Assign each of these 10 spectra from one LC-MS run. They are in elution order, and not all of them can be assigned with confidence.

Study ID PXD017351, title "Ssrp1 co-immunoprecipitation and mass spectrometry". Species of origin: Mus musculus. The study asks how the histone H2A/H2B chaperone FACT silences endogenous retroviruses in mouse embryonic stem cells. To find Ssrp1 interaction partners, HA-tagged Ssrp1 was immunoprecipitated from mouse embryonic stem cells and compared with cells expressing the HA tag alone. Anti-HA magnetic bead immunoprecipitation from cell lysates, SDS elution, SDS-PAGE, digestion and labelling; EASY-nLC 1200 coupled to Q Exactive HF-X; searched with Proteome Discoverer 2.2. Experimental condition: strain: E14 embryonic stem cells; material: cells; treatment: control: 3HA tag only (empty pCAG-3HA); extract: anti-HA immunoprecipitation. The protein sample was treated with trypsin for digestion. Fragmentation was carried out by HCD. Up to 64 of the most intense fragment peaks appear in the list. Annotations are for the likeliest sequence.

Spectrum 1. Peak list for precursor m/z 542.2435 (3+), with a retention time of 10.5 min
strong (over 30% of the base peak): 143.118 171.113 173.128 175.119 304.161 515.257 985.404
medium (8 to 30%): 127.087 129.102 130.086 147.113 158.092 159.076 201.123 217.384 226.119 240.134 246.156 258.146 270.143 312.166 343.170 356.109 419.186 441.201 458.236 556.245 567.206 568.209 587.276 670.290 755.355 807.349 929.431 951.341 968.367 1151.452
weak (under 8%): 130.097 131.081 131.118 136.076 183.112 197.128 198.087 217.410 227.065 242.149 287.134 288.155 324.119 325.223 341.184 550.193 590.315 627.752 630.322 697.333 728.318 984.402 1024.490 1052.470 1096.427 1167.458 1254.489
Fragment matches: 175.119 -> y1, 304.161 -> y2, 419.186 -> y3, 556.245 -> y4, 670.290 -> y5, 807.349 -> y6, 968.367 -> y7, 1096.427 -> y8, 1167.458 -> y9, 1254.489 -> y10, 627.752 -> y10^2+, 171.113 -> b2, 258.146 -> b3, 158.092 -> y1-17, 287.134 -> y2-17, 951.341 -> y7-17, 240.134 -> b3-18, 143.118 -> a2, 131.081 -> internal AS-28, 159.076 -> internal AS, 173.128 -> internal SL-28, 183.112 -> internal SL-18, 201.123 -> internal SL, 270.143 -> internal SLS-18, 288.155 -> internal SLS
Suggested sequence: VASLSAQC[+58.0055]HNHDER
P(correct): 90%

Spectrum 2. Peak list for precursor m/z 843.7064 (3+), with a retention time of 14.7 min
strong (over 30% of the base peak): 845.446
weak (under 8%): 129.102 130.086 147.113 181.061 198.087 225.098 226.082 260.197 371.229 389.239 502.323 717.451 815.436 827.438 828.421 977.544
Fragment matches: 147.113 -> y1, 260.197 -> y2, 389.239 -> y3, 502.323 -> y4, 717.451 -> y6, 129.102 -> y1-18, 130.086 -> y1-17, 371.229 -> y3-18, 225.098 -> b2-18, 226.082 -> b2-17
Suggested sequence: QNGSNDSDRYSDNDEDSKIELK
P(correct): 60%
Other possibilities: something unlisted (40%)

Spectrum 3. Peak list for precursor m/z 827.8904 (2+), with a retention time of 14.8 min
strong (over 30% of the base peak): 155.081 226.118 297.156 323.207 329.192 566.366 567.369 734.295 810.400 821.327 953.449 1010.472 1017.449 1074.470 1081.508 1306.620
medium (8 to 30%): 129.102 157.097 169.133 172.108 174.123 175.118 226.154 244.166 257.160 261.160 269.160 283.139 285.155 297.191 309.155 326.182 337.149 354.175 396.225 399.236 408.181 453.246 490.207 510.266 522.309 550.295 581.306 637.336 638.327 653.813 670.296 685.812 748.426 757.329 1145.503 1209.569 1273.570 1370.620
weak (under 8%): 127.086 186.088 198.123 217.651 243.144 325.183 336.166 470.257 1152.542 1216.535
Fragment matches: 175.118 -> y1, 329.192 -> y3, 490.207 -> y4, 734.295 -> y6, 821.327 -> y7, 1017.449 -> y9, 1074.470 -> y10, 1145.503 -> y11, 1216.535 -> y12, 1273.570 -> y13, 1370.620 -> y14, 685.812 -> y14^2+, 157.097 -> b2, 285.155 -> b3, 510.266 -> b6, 581.306 -> b7, 638.327 -> b8, 670.296 -> y6-64, 757.329 -> y7-64, 953.449 -> y9-64, 1010.472 -> y10-64, 1081.508 -> y11-64, 1152.542 -> y12-64, 1209.569 -> y13-64, 1306.620 -> y14-64, 653.813 -> y14-64^2+, 129.102 -> a2, 257.160 -> a3, 226.118 -> internal PGA, 283.139 -> internal GQP, 297.156 -> internal PGAA, 354.175 -> internal QPGA
Suggested sequence: VGQPGAAGPVSPM[+15.9949]C[+58.0055]PGR
P(correct): 90%

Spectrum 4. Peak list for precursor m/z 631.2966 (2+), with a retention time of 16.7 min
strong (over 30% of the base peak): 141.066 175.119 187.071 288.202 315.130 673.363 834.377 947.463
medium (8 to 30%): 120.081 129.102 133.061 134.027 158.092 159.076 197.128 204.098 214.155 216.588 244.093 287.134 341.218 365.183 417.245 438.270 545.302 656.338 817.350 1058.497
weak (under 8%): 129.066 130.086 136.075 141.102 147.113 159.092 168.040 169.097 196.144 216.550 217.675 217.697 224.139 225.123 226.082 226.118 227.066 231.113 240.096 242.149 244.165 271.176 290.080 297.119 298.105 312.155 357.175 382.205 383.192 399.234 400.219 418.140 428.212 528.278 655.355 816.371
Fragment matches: 175.119 -> y1, 288.202 -> y2, 417.245 -> y3, 545.302 -> y4, 673.363 -> y5, 834.377 -> y6, 947.463 -> y7, 187.071 -> b2, 315.130 -> b3, 428.212 -> b4, 158.092 -> y1-17, 271.176 -> y2-17, 399.234 -> y3-18, 400.219 -> y3-17, 528.278 -> y4-17, 655.355 -> y5-18, 656.338 -> y5-17, 816.371 -> y6-18, 817.350 -> y6-17, 1058.497 -> y8-17, 297.119 -> b3-18, 298.105 -> b3-17, 159.076 -> a2, 287.134 -> a3, 214.155 -> internal QL-28, 242.149 -> internal QL, 244.093 -> internal DQ, 290.080 -> internal C[+58.0055]Q, 357.175 -> internal DQL, 418.140 -> internal C[+58.0055]QQ
Suggested sequence: ADQLC[+58.0055]QQELR
P(correct): 90%

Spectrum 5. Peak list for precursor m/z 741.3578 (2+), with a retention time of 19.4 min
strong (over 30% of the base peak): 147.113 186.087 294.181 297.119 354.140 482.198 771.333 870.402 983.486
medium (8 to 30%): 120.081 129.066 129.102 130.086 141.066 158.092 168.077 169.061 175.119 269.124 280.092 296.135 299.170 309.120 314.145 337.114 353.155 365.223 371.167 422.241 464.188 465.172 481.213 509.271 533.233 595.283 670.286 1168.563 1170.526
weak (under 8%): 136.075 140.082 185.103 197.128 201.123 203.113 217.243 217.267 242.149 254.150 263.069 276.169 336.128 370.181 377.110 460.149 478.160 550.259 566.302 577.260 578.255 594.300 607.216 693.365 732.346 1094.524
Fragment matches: 147.113 -> y1, 294.181 -> y2, 422.241 -> y4, 509.271 -> y5, 670.286 -> y6, 771.333 -> y7, 870.402 -> y8, 983.486 -> y9, 1168.563 -> y11, 186.087 -> b2, 314.145 -> b3, 371.167 -> b4, 129.102 -> y1-18, 130.086 -> y1-17, 276.169 -> y2-18, 1094.524 -> y10-17, 168.077 -> b2-18, 169.061 -> b2-17, 296.135 -> b3-18, 297.119 -> b3-17, 353.155 -> b4-18, 354.140 -> b4-17, 481.213 -> b5-18, 482.198 -> b5-17, 594.300 -> b6-18, 595.283 -> b6-17, 693.365 -> b7-18, 1170.526 -> b12-18, 158.092 -> a2, 732.346 -> p-18^2+, 129.066 -> internal GA, 201.123 -> internal VT, 242.149 -> internal QL, 263.069 -> internal TC[+58.0055], 299.170 -> internal GQL, 377.110 -> internal C[+58.0055]SGA, 120.081 -> imm. F
Suggested sequence: QGQGQLVTC[+58.0055]SGAFK
P(correct): 90%

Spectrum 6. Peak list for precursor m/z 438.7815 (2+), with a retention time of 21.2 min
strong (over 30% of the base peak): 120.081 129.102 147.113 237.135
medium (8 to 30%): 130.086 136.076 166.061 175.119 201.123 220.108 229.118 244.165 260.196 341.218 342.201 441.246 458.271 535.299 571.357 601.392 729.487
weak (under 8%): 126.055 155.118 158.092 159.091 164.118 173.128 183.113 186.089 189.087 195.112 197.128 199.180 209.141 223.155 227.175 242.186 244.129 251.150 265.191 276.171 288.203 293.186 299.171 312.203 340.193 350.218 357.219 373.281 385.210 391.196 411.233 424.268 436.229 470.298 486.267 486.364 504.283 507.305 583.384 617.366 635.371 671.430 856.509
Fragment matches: 147.113 -> y1, 260.196 -> y2, 373.281 -> y3, 486.364 -> y4, 601.392 -> y5, 729.487 -> y6, 276.171 -> b2, 391.196 -> b3, 504.283 -> b4, 617.366 -> b5, 129.102 -> y1-18, 130.086 -> y1-17, 242.186 -> y2-18, 583.384 -> y5-18, 486.267 -> b4-18, 244.129 -> b4-17^2+, 357.219 -> b6-17^2+, 342.201 -> internal DLL, 470.298 -> internal KDLL, 120.081 -> imm. F
Suggested sequence: FKDLLLK
P(correct): 99%

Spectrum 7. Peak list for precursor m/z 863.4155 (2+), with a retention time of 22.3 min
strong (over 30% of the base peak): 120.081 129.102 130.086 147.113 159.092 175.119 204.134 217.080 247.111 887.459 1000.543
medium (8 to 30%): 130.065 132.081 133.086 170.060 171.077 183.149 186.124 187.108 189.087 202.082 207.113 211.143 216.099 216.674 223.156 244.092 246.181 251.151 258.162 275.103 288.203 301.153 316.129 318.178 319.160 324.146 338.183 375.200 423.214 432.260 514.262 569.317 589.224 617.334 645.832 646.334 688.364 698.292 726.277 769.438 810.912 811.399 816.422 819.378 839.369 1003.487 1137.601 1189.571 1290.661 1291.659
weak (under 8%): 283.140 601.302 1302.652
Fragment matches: 175.119 -> y1, 375.200 -> y3, 617.334 -> y5, 688.364 -> y6, 816.422 -> y7, 887.459 -> y8, 1000.543 -> y9, 1137.601 -> y10, 275.103 -> b2, 589.224 -> b5, 726.277 -> b6, 839.369 -> b7, 247.111 -> a2, 698.292 -> a6
Suggested sequence: C[+58.0055]LENAHLAQALEAER
P(correct): 90%

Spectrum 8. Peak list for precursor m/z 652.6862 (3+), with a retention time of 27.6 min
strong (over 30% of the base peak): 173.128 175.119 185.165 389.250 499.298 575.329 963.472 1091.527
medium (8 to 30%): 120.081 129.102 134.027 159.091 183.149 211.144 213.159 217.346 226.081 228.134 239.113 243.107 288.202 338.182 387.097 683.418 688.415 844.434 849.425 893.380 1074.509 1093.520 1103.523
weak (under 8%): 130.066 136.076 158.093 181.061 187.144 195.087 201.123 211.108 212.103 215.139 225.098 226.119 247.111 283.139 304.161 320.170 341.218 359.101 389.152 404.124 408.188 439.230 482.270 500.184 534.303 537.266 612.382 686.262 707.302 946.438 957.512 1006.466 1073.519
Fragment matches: 175.119 -> y1, 288.202 -> y2, 499.298 -> y4, 612.382 -> y5, 683.418 -> y6, 844.434 -> y7, 957.512 -> y8, 201.123 -> b2, 338.182 -> b3, 439.230 -> b4, 158.093 -> y1-17, 482.270 -> y4-17, 320.170 -> b3-18, 534.303 -> b5-18, 173.128 -> a2, 120.081 -> imm. F
Suggested sequence: SLHTLFGDKLC[+58.0055]AIPNLR
P(correct): 90%

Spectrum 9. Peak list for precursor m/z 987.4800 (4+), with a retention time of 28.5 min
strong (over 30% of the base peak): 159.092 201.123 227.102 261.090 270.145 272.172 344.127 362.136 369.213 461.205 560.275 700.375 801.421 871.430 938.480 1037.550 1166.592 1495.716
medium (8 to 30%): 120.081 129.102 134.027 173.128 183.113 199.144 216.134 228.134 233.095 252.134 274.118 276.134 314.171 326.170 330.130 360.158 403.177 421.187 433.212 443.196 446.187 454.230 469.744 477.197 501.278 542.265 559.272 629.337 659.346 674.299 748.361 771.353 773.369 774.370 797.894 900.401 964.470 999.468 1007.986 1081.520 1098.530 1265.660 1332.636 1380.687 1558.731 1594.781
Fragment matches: 272.172 -> y2, 501.278 -> y4, 629.337 -> y5, 700.375 -> y6, 801.421 -> y7, 938.480 -> y8, 469.744 -> y8^2+, 1037.550 -> y9, 1166.592 -> y10, 1265.660 -> y11, 1380.687 -> y12, 1495.716 -> y13, 748.361 -> y13^2+, 1594.781 -> y14, 797.894 -> y14^2+, 871.430 -> y15^2+, 964.470 -> y16^2+, 1007.986 -> y17^2+, 1081.520 -> y18^2+, 201.123 -> b2, 362.136 -> b3, 461.205 -> b4, 560.275 -> b5, 659.346 -> b6, 774.370 -> b7, 1332.636 -> b12, 1558.731 -> b14, 999.468 -> y17-17^2+, 183.113 -> b2-18, 344.127 -> b3-18, 443.196 -> b4-18, 542.265 -> b5-18, 771.353 -> b14-17^2+, 173.128 -> a2, 433.212 -> a4, 199.144 -> internal VV, 216.134 -> internal SK, 227.102 -> internal PE, 228.134 -> internal VQ, 233.095 -> internal C[+58.0055]V-28, 261.090 -> internal C[+58.0055]V, 274.118 -> internal SW, 276.134 -> internal QF, 314.171 -> internal VVD, 326.170 -> internal PEV, 330.130 -> internal VDD, 360.158 -> internal C[+58.0055]VV, 403.177 -> internal FSW-18, 421.187 -> internal FSW, 446.187 -> internal SKDD, 454.230 -> internal PEVQ, 477.197 -> internal FVDD, 120.081 -> imm. F, 159.092 -> imm. W
Suggested sequence: VTC[+58.0055]VVVDISKDDPEVQFSWFVDDVEVHTAQTQPR
P(correct): 90%

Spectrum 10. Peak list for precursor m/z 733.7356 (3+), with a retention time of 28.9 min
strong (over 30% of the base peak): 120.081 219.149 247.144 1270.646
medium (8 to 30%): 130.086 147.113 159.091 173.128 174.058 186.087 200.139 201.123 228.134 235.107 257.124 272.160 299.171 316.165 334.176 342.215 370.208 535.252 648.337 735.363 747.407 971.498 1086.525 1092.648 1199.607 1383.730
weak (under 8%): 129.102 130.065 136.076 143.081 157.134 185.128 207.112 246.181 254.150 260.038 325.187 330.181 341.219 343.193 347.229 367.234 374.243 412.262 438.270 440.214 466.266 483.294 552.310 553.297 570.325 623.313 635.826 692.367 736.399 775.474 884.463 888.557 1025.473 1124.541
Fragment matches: 147.113 -> y1, 246.181 -> y2, 374.243 -> y4, 535.252 -> y5, 648.337 -> y6, 747.407 -> y7, 884.463 -> y8, 971.498 -> y9, 1086.525 -> y10, 1199.607 -> y11, 1270.646 -> y12, 635.826 -> y12^2+, 1383.730 -> y13, 692.367 -> y13^2+, 247.144 -> b2, 334.176 -> b3, 129.102 -> y1-18, 130.086 -> y1-17, 316.165 -> b3-18, 219.149 -> a2, 143.081 -> internal AA, 157.134 -> internal LA-28, 173.128 -> internal SL-28, 185.128 -> internal LA, 186.087 -> internal AN, 200.139 -> internal NL-28, 201.123 -> internal SL, 207.112 -> internal FS-28, 228.134 -> internal NL, 235.107 -> internal FS, 254.150 -> internal SLA-18, 257.124 -> internal AAN, 272.160 -> internal SLA, 299.171 -> internal ANL, 341.219 -> internal NLI, 370.208 -> internal LAAN, 120.081 -> imm. F
Suggested sequence: VFSLAANLIAIDSHVLC[+58.0055]GAVK
P(correct): 90%